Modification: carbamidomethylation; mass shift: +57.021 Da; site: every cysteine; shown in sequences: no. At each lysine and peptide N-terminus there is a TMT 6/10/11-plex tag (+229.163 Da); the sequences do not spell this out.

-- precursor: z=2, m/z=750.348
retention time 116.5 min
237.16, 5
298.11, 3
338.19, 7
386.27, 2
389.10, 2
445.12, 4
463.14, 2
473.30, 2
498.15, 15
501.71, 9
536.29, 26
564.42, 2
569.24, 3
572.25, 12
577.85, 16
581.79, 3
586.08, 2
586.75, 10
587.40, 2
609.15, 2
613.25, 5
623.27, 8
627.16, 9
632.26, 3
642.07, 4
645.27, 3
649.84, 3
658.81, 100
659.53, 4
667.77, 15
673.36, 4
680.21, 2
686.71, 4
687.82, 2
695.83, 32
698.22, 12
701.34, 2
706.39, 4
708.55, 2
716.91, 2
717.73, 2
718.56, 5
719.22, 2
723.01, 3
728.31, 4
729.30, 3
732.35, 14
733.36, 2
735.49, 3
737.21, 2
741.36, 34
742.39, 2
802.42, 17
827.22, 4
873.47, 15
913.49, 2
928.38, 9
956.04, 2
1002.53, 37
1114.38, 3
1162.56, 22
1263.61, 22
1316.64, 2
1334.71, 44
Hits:
1. GVSVTEAECTAM(+15.99) (0.99)
Chemical formula: C57[13C]4H103N14[15N]O24S2 | Monoisotopic mass: 1498.6846 Da | Share of listed intensity explained: 47% | Bonds covered: 10 of 11 | Species: Rattus norvegicus | Precursor neutral mass: 1498.681 Da | Order not fixed by the main ion series: G1-V2
Assigned peaks: 1334.71: b11, 1002.53: b8, 741.36: precursor-H2O^2+, 1162.56: b9, 1263.61: b10, 802.42: b6, 498.15: y4, 873.47: b7, 698.22: y6, 572.25: b4, 928.38: y8, 627.16: y5, 338.19: y3, 237.16: y2, 673.36: b5, 827.22: y7, 1114.38: y10, 609.15: y5-H2O, 473.30: b3, 680.21: y6-H2O, 386.27: b2, 1316.64: b11-H2O

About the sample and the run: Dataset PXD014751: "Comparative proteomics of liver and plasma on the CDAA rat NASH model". This one is from Rattus norvegicus. The sample: strain: Han Wistar (RjHan:WI); time: 12 weeks on diet; diet: CDAA and CSAA animals mixed in one TMT plex. The protease here was trypsin. Instrument: Orbitrap Fusion Lumos; fragmentation: CID. Fragments were measured at unit resolution, so match them within 0.5 m/z.